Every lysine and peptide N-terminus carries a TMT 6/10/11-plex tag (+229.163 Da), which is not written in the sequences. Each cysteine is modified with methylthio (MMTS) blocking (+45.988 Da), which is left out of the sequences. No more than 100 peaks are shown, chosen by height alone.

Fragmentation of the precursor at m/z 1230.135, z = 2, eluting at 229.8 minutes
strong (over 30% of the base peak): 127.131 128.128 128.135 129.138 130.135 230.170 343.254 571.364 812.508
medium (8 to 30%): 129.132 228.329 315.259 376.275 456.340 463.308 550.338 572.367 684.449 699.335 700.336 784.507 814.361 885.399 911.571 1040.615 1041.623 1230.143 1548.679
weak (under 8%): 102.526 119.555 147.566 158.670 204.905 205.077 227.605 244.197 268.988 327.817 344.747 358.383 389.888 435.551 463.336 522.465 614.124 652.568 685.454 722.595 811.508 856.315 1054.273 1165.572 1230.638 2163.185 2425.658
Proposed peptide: LLDLQVEYGNTVADCSSK
Chance of being right: 0.99
Modifications: only the fixed ones
Formula: C100[13C]8H177N23[15N]2O35S2
Cleavages seen: 13 of 17
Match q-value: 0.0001
Order taken from the database: Y8-V12
Identified fragments: tag reporter (128.13) | tag reporter (128.14) | tag ion (230.17) | tag reporter (127.13) | b3 (571.36) | tag reporter (130.14) | b1 (343.25) | tag reporter (129.14) | b5 (812.51) | tag reporter (129.13) | a1 (315.26) | y6 (885.40) | y4 (699.34) | b4 (684.45) | y1 (376.28) | b2 (456.34) | y2 (463.31) | b7 (1040.62) | y3 (550.34) | y5 (814.36) | b7+i (1041.62) | y4+i (700.34) | a5 (784.51) | b3+i (572.37) | b6 (911.57) | y12 (1548.68) | b4+i (685.45)

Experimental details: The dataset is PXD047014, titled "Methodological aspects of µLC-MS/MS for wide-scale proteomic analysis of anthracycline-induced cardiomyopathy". Organism: Oryctolagus cuniculus. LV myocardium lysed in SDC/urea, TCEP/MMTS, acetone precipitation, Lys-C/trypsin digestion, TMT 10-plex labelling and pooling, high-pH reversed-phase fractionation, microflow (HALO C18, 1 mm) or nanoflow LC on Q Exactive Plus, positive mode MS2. Conditions of this sample: strain: New Zealand White; material: left ventricular myocardium; tmt channels: daunorubicin-treated and saline control, 3 animals each. Peptides were produced with trypsin as the protease. Fragmentation | HCD.